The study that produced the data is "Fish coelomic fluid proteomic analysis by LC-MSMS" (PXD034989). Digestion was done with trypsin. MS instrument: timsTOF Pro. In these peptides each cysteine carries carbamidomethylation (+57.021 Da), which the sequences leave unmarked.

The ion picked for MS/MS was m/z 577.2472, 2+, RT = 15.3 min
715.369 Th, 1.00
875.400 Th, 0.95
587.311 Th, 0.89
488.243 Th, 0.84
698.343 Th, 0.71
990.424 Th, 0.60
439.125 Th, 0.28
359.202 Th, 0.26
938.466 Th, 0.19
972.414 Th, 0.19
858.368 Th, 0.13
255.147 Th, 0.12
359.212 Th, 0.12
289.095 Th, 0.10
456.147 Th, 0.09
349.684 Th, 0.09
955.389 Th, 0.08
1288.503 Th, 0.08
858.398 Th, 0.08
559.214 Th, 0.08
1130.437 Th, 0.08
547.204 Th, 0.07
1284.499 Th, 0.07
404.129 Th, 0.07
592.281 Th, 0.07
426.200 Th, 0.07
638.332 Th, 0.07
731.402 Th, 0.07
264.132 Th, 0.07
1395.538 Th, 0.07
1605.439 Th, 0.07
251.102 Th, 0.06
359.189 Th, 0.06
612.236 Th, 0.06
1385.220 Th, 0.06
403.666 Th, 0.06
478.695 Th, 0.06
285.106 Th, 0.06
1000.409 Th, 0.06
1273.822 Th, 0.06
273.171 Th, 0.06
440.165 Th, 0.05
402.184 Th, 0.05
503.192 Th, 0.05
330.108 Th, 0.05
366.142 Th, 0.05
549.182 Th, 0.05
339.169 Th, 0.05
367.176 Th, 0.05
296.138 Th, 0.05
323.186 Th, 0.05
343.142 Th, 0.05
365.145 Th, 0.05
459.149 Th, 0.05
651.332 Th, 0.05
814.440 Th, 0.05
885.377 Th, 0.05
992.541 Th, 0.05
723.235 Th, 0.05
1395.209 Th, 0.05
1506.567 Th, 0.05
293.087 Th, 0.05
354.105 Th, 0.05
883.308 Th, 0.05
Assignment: YDCQVESPR, secure
Chemical formula: C47H72N14O18S; Monoisotopic mass: 1152.4870 Da; Explained intensity: 65%; Cleavages seen: 6 of 8; Source protein: procollagen-lysine 5-dioxygenase (plod3, A0A8D0CY85); Order taken from the database: S7-R9
Marked peaks:
y3: 359.202
y4: 488.243
y5: 587.311
y6: 715.369
y7: 875.400
y8: 990.424
b3: 439.125
y6-NH3: 698.343
y7-NH3: 858.368
y8-H2O: 972.414
a2: 251.102
int(CQ): 289.095
int(DCQV): 503.192